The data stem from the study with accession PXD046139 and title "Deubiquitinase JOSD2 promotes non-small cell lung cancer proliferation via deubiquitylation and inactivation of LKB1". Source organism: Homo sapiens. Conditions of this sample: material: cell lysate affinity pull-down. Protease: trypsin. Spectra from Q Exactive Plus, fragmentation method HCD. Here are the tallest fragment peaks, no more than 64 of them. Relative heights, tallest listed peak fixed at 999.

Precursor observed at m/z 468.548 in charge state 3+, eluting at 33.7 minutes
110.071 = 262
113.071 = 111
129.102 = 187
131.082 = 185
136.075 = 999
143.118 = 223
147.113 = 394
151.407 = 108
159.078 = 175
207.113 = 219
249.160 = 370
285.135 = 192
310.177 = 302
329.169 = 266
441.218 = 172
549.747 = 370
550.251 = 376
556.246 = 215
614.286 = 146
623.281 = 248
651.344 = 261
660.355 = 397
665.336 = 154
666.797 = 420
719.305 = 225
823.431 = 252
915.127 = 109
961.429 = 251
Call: ASFHELYN[Deamidated]MYK
Conf.: 0.99
Molecular formula: C65H90N14O19S | Share of listed intensity explained: 67% | Cleavages seen: 9 of 10 | Organism: Homo sapiens | Neutral mass: 1402.622 Da | Order not shown by the fragments: E5-L6
Peak labels:
imm(Y): 136.075
y10++: 666.797
y1+: 147.113
y8++ isotope: 550.251
y8++: 549.747
y2+: 310.177
imm(H): 110.071
y7+: 961.429
y9++: 623.281
y5+: 719.305
y4+: 556.246
internal FH: 285.135
y1-H2O+: 129.102
a2+: 131.082
b2+: 159.078
y3+: 441.218
y9-H2O++: 614.286